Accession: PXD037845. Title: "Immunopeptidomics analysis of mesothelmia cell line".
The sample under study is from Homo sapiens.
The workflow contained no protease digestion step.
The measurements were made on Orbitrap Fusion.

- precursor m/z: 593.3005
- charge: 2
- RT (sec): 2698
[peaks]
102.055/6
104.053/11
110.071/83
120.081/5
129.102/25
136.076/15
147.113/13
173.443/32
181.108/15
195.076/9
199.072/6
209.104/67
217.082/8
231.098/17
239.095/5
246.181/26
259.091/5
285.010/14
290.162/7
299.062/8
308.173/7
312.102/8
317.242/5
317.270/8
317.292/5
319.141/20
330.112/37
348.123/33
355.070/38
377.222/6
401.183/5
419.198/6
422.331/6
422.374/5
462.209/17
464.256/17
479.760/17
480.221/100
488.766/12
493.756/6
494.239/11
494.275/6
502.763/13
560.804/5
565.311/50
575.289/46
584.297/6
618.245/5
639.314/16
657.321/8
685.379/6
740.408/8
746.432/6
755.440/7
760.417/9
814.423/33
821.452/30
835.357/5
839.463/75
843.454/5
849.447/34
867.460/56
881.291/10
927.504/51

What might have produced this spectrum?
EELERPLHY, 99%

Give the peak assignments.
a1 (102.055), imm H (110.071), imm Y (136.076), a2 (231.098), b2 (259.091), y2 (319.141), y7(2+) (464.256), b8-H2O(2+) (493.756), b8(2+) (502.763), p-H2O(2+) (584.297), b5-H2O (639.314), b5 (657.321), y5 (685.379), y6 (814.423), a7 (839.463), b7-H2O (849.447), b7 (867.460), y7 (927.504)

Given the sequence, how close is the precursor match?
theoretical_mz=593.2986; error=+3.3 ppm.